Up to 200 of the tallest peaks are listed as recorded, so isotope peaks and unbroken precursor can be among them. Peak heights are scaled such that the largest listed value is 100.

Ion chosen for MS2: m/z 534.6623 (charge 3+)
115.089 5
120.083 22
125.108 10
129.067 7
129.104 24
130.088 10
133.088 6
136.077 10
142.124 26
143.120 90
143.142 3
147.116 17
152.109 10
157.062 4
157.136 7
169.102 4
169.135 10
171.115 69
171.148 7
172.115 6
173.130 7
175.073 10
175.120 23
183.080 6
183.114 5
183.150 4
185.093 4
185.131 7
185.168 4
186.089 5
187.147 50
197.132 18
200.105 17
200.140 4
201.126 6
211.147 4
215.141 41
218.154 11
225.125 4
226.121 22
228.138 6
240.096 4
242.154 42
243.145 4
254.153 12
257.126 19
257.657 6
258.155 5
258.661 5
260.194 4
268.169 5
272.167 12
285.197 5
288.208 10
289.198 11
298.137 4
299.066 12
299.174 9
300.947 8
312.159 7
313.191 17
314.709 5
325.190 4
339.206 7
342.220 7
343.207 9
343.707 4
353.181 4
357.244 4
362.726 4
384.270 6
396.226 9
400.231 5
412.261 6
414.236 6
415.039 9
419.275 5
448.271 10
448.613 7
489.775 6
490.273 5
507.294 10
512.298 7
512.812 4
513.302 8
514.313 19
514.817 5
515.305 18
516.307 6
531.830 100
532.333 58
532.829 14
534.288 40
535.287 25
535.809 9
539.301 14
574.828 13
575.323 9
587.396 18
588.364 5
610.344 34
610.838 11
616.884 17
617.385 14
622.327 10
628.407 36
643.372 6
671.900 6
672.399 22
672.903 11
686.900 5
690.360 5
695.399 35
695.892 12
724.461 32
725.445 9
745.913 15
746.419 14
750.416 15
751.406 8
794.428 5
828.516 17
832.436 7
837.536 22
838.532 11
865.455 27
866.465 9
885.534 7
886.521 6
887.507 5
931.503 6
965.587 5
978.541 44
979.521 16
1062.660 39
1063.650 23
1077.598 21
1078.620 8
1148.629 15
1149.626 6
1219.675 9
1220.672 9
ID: GLAQGLPQLHSLVLR
Confidence in the match: 0.99
PTMs: none | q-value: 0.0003 | Source protein: Leucine-rich repeat-containing protein 47 (LRRC47, Q8N1G4) | Location: 69-83 | Neutral mass: 1600.965 Da
Annotated peaks:
a2 143.120
b2 171.115
y1 175.120
b3 242.154
int. AQG 257.126
int. GLP 268.169
y5-H2O^2 285.197
y2 288.208
int. QGL 299.174
int. LAQ 313.191
int. LPQ 339.206
b4-NH3 353.181
y6^2 362.726
int. QGLP 396.226
y7^2 419.275
y9^2 531.830
y9^2+i 532.333
y5 587.396
y10^2 588.364
y11^2 616.884
y11^2+i 617.385
y12-H2O^2 671.900
y12-NH3^2 672.399
y12-NH3^2+i 672.903
y6 724.461
y7 837.536
y7+i 838.532
y8 965.587
y9 1062.660

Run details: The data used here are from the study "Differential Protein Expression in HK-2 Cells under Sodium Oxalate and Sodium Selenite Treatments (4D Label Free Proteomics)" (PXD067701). Derived from Homo sapiens. Sample conditions: strain: HK-2; material: cells. Proteins were cut into peptides with trypsin. Recorded with HCD fragmentation (instrument: Q Exactive).